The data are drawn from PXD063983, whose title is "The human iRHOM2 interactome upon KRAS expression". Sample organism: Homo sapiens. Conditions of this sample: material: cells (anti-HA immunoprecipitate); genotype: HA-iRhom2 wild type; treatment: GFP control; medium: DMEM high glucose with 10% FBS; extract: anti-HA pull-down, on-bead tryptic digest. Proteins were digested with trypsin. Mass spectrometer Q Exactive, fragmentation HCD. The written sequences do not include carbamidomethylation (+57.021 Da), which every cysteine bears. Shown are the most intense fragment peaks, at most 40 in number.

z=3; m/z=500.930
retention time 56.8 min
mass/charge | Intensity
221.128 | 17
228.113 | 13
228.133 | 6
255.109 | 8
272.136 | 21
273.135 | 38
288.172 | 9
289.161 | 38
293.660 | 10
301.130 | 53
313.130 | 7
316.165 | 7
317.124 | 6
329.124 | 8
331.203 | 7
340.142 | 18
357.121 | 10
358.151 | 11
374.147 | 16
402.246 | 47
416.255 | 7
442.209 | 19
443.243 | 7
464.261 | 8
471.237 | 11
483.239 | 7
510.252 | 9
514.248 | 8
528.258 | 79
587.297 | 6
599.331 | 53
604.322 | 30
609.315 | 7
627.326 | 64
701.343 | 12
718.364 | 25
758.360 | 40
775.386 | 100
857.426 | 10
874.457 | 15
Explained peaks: LN internal 228.133; y2-NH3 272.136; a2 273.135; W(ox)L-CO internal 288.172; y2 289.161; b2 301.130; W(ox)L internal 316.165; NW(ox) internal 317.124; b3-H2O 340.142; b3 358.151; GNW(ox) internal 374.147; y3 402.246; a4 443.243; b4 471.237; b5-H2O 510.252; b5 528.258; y4-NH3 587.297; a6 599.331; y4 604.322; b6-H2O 609.315; b6 627.326; y5-NH3 701.343; y5 718.364; y6-NH3 758.360; y6 775.386; y7-NH3 857.426; y7 874.457
Best match: HYGLGVVGNW(ox)LNR
Certainty: 0.90
Modified residues: oxidation on W10 | Share of listed intensity explained: 85% | Backbone bonds with an ion: 10 of 12 | Observed mass: 1499.768 Da | Order not fixed by the main ion series: H1-Y2, N12-R13